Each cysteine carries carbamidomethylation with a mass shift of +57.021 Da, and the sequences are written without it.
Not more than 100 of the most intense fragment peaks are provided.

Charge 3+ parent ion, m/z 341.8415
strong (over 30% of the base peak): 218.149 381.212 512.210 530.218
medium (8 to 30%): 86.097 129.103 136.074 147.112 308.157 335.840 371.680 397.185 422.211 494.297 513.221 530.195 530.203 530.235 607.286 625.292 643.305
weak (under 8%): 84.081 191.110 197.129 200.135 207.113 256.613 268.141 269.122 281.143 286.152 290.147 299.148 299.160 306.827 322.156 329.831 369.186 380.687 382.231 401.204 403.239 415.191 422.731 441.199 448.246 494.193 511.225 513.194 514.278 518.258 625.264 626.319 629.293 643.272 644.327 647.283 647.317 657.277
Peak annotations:
84.081,imm. K-NH3
86.097,imm. L/I
129.103,y1-H2O+
136.074,imm. Y
147.112,y1+
191.110,y3++
218.149,y2+
256.613,b4-H2O++
268.141,b2-H2O+
269.122,b2-NH3+
286.152,b2+
322.156,b5++
335.840,precursor-H2O+++
381.212,y3+
397.185,b3-H2O+
415.191,b3+
494.297,y4+
512.210,b4-H2O+
513.194,b4-NH3+
530.218,b4+
625.292,b5-H2O+
643.305,b5+
Candidates, best first: {"EREDLYAK": "almost certain, 99%"}
Modified residues: none | Molecular formula: C44H70N12O16 | Monoisotopic mass: 1022.5033 Da | Source protein: Early endosome antigen 1 (EEA1, Q15075) | Protein positions: 545-552 | Taxon: Homo sapiens | Observed mass: 1022.503 Da | Stretches of unproven order: E1-R2

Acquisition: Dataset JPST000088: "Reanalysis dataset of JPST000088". The sample derives from Homo sapiens. Protease for the digest: trypsin. Spectra from TripleTOF 5600.